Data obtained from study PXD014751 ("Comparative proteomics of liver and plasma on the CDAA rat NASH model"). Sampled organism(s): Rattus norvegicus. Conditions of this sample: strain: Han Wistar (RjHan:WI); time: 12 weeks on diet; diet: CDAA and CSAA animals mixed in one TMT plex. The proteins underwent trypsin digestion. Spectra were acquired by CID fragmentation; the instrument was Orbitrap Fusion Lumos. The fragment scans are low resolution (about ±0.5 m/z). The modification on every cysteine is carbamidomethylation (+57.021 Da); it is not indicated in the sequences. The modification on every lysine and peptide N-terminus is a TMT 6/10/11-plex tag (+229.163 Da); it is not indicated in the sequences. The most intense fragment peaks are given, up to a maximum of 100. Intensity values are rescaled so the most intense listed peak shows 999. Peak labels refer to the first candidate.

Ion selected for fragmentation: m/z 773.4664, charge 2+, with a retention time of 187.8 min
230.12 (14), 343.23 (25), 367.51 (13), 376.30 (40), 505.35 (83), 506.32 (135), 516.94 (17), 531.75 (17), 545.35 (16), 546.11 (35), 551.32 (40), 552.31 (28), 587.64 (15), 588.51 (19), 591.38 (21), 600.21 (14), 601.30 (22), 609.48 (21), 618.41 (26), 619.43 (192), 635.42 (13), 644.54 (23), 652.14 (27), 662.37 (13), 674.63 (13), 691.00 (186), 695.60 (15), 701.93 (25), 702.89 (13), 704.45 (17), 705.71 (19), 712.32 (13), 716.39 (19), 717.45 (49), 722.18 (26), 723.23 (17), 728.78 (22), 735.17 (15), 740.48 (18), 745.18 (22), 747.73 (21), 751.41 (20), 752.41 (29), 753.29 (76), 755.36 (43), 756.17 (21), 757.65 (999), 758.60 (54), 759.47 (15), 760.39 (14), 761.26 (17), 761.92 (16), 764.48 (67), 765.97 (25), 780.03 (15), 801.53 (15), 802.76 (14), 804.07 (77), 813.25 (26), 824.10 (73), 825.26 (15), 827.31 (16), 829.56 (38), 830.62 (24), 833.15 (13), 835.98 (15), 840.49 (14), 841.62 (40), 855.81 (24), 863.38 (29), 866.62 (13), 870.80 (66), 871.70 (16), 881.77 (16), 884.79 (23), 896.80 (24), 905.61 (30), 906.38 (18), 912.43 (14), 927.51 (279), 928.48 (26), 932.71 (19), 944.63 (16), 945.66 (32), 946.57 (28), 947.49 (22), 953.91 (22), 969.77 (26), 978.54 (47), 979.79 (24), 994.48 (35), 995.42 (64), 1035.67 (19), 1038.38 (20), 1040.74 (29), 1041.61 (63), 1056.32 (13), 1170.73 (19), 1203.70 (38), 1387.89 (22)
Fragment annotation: b1 = 343.23; y1 = 376.30; y2 = 505.35; b2 = 506.32; a3 = 591.38; b3 = 619.43; y4 = 717.45; parent-H2O++ = 764.48; b5 = 829.56; y6 = 927.51; y6 isotope = 928.48; y7 = 1040.74; b7 = 1041.61; y8 = 1203.70
Call: IYIPLPDEK
Assignment confidence: 99%
Other contenders: -
PTMs: only the fixed ones
Molecular formula: C68[13C]8H122N12[15N]2O19
Calculated mass: 1544.9220 Da
Mass error: -2.4 ppm
Intensity explained: 25%
Cleavages seen: 6 of 8
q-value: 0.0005
Observed mass: 1544.918 Da